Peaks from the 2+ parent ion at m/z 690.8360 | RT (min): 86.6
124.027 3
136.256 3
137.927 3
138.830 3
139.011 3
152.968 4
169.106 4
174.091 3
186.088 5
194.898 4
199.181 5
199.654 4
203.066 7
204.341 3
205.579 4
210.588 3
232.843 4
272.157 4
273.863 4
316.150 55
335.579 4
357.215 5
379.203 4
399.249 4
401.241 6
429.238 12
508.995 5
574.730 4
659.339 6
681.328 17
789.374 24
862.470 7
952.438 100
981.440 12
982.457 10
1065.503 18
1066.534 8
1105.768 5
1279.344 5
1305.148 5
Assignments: y7 (789.374) | y8 (952.438) | b2 (203.066) | b3 (316.150) | b4 (429.238) | a4 (401.241) | internal-NA (186.088)
Top candidate: SDLIYDENNAVK, probability 0.60

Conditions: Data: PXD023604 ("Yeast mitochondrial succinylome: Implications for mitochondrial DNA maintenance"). The material is from Saccharomyces cerevisiae. Experimental condition: material: mitochondria (mitoplasts); genotype: wild type; extract: anti-succinyllysine enrichment. Protease for the digest: trypsin. The instrument was LTQ Orbitrap Elite, and the fragmentation method was HCD.